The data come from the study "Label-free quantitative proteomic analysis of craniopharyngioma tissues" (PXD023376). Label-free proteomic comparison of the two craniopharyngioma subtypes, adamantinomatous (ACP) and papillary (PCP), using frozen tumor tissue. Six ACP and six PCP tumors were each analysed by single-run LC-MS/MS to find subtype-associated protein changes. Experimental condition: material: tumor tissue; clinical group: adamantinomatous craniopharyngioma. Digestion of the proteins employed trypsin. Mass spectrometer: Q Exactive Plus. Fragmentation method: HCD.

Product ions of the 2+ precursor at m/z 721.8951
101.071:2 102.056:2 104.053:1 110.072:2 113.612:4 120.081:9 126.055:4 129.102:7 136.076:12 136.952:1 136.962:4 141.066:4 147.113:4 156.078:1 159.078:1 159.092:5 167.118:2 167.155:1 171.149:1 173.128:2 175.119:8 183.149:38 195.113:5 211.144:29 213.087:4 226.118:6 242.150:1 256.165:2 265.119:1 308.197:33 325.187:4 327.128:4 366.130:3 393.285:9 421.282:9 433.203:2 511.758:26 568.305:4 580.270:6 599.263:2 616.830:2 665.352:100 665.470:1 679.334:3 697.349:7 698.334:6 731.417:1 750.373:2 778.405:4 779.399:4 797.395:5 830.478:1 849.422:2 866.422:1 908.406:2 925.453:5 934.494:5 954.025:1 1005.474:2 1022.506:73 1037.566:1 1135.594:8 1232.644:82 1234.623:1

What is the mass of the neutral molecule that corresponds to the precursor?
Neutral mass: 1441.776 Da; formula: (m/z − 1.00728) × 2.

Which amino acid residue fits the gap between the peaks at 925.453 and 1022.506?
The match is proline (P): gap 97.053, residue mass 97.053.

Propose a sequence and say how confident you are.
LPPLPQVVC[Carbamidomethyl]TYR
Posterior probability: 99%

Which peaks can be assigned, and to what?
101.071 -> imm(Q), 136.076 -> imm(Y), 167.118 -> internal PP-CO, 175.119 -> y(1), 183.149 -> a(2), 195.113 -> internal PP, 211.144 -> b(2), 226.118 -> internal PQ, 265.119 -> internal TY, 308.197 -> b(3), 325.187 -> internal PQV, 393.285 -> a(4), 421.282 -> b(4), 511.758 -> y(8)^2, 568.305 -> y(9)^2, 599.263 -> y(4), 616.830 -> y(10)^2, 665.352 -> y(11)^2, 698.334 -> y(5), 779.399 -> y(6)-H2O, 797.395 -> y(6), 925.453 -> y(7), 1005.474 -> y(8)-NH3, 1022.506 -> y(8), 1135.594 -> y(9), 1232.644 -> y(10)

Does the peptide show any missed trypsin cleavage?
None were missed.

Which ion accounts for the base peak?
The peak at m/z 665.352 is assigned to y(11)^2, which represents the last 11 residues (PPLPQVVCTYR), charge 2+.